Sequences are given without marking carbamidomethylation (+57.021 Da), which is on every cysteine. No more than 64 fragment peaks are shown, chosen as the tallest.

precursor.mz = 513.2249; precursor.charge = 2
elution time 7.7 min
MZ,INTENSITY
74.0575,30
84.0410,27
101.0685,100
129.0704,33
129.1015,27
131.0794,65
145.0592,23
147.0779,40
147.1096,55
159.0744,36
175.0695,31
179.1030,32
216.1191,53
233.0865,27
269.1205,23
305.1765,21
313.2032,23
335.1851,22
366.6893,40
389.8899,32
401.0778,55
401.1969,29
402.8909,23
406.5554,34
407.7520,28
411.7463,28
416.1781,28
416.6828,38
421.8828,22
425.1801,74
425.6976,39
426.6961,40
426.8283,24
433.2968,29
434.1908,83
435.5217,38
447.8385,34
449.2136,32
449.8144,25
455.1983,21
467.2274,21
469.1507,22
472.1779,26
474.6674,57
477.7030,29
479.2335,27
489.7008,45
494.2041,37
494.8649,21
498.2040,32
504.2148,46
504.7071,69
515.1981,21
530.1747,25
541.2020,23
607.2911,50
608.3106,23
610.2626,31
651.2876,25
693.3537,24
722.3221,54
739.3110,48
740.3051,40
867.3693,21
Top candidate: ASQEMMNSK (0.99)
Modified residues: none; Calculated mass: 1024.4318 Da; Intensity explained: 27%; Bonds covered: 5 of 8; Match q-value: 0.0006; Neutral mass: 1024.435 Da
Fragment annotation: y(7)^2+ 434.19 | y(7)-H2O^2+ 425.18 | p-NH3^2+ 504.71 | a(2) 131.08 | y(6) 739.31 | p-H2O^2+ 504.21 | b(2) 159.07 | y(5) 610.26 | y(8)^2+ 477.70 | b(4) 416.18 | y(4) 479.23 | y(1)-H2O 129.10 | b(3)-H2O 269.12 | y(7) 867.37

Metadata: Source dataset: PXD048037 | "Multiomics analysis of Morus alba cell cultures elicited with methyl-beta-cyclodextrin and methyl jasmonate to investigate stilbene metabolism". The sample analysed here came from Morus alba. Experimental condition: material: suspension culture cells; extract: total protein, phenol extraction, tryptic digest. The proteins had been digested by trypsin. Which instrument and fragmentation? 6550 iFunnel Q-TOF LC/MS and CID.